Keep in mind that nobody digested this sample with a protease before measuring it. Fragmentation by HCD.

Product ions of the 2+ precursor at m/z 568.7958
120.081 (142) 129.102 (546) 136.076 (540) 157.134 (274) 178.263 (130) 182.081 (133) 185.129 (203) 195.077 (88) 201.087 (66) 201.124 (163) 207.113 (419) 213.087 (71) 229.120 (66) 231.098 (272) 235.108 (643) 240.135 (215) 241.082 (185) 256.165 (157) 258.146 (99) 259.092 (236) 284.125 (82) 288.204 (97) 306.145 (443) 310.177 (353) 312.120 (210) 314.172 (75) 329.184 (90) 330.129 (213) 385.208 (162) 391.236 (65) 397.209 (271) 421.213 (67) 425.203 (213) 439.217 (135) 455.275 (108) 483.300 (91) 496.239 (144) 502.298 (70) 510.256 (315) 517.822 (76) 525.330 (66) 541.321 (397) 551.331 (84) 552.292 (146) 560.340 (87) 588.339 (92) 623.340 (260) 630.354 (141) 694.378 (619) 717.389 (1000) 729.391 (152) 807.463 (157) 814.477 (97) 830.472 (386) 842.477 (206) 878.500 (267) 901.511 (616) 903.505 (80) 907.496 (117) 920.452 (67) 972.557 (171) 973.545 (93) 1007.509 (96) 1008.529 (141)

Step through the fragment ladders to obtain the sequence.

The 2+ precursor ion, m/z 568.7958, has neutral mass 1135.577 Da.

y-ion series, C-terminus onward, starting at 19.018 (water plus a proton):
y1 182.081: +163.063 = Y
y2 310.177: +128.096 = K
y3 439.217: +129.040 = E
y4 510.256: +71.039 = A
y5 623.340: +113.084 = L/I
y6 694.378: +71.038 = A
y7 807.463: +113.085 = L/I
y8 878.500: +71.037 = A
Gap from the last y ion to MH+: 258.08 = maybe E + E

The b-ion series, read from the N-terminus, with a start of 1.007 (one proton):
b2 259.092: +258.085 = maybe E + E
b3 330.129: +71.037 = A

So far the sequence reads (258.085 Da)ALALAEKY, with masses in place of the unread parts. Leu and Ile weigh the same, so both are written L.

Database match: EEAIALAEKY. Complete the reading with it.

258.085 Da is EE, whose residues add up to 258.085.
Total: 1135.576 Da calculated, 1135.577 Da from the precursor.

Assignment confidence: 99%
Annotated peaks: {"136.076": "immonium Y", "182.081": "y1", "231.098": "a2", "241.082": "b2-18", "256.165": "internal AIA", "259.092": "b2", "310.177": "y2", "312.120": "b3-18", "314.172": "internal EAI", "329.184": "internal AEK", "330.129": "b3", "385.208": "internal EAIA", "425.203": "b4-18", "439.217": "y3", "496.239": "b5-18", "510.256": "y4", "623.340": "y5", "694.378": "y6", "807.463": "y7", "878.500": "y8"}
Looks chimeric with: YAAISQVDRL (2+, m/z 568.31): b2 235.108, y2 288.204, b3 306.145, y4 502.298, y5 630.354, y6 717.389, y7 830.472, y8 901.511